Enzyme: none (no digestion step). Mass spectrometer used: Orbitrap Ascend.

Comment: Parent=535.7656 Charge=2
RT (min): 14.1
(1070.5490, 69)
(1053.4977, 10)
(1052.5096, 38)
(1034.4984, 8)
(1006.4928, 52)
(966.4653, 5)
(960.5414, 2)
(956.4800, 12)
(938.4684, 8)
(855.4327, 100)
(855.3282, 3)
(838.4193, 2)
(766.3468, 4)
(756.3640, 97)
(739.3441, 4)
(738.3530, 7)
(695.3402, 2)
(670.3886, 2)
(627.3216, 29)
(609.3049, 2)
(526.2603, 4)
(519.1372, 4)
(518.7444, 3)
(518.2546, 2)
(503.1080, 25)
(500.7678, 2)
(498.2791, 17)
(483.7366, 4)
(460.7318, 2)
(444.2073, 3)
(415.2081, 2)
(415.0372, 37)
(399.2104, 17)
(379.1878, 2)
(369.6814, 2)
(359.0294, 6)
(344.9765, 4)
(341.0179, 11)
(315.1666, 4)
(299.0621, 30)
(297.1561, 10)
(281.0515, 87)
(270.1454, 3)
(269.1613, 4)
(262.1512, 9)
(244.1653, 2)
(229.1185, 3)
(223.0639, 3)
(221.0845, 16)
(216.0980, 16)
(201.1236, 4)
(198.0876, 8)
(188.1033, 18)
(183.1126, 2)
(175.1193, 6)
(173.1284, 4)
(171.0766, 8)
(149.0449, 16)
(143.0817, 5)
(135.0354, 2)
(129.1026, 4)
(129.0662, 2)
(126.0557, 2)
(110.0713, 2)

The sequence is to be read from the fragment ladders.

The neutral mass calculated from the precursor m/z 535.7656 and charge 2+ is 1069.517 Da.

y series read C-terminus first; origin at water plus a proton (19.018):
y1 175.1193: +156.1015 = R
y2 262.1512: +87.0319 = S
y3 399.2104: +137.0592 = H
y4 498.2791: +99.0687 = V
y5 627.3216: +129.0425 = E
y6 756.3640: +129.0424 = E
y7 855.4327: +99.0687 = V
y8 956.4800: +101.0473 = T
Whole peptide (MH+) minus the last y ion: 114.04 = N

The b-ion series, read from the N-terminus, with a start of 1.007 (one proton):
b2 216.0980: +215.0907 = possibly N + T, or Q + S (order not shown)
b3 315.1666: +99.0686 = V
b4 444.2073: +129.0407 = E

The matched sequence, NTVEEVHSR, has a theoretical mass of 1069.515 Da.

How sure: firm
What each peak is: 110.0713 [H immonium], 173.1284 [internal TV-CO], 175.1193 [y1], 183.1126 [internal TV-H2O], 188.1033 [a2], 198.0876 [b2-H2O], 201.1236 [internal TV], 216.0980 [b2], 229.1185 [internal VE], 262.1512 [y2], 297.1561 [b3-H2O], 315.1666 [b3], 369.6814 [y6-H2O^2], 399.2104 [y3], 444.2073 [b4], 498.2791 [y4], 609.3049 [y5-H2O], 627.3216 [y5], 738.3530 [y6-H2O], 739.3441 [y6-NH3], 756.3640 [y6], 855.4327 [y7], 938.4684 [y8-H2O], 956.4800 [y8]